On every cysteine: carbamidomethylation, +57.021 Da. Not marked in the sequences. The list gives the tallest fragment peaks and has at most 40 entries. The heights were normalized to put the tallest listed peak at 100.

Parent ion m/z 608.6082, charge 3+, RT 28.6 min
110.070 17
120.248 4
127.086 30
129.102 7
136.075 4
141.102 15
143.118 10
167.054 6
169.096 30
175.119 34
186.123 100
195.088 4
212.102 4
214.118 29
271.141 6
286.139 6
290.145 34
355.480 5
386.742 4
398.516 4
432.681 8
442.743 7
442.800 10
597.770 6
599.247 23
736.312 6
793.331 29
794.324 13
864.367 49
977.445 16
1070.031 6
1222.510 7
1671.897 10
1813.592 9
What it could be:
1) NVGLDNSM(+15.99)IAGHGHDDR (confident, 99%)
Error: +0.6 ppm
Neutral mass: 1822.803 Da
Annotated peaks:
110.070,imm H
175.119,y1+
186.123,a2+
195.088,int. GH
214.118,b2+
271.141,b3+
286.139,int. GLD
290.145,y2+
432.681,y8++
599.247,y5+
736.312,y6+
793.331,y7+
864.367,y8+
977.445,y9+

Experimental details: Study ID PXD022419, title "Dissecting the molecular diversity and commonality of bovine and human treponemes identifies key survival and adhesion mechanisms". The sample was digested using trypsin. Mass spectrometer: Q Exactive.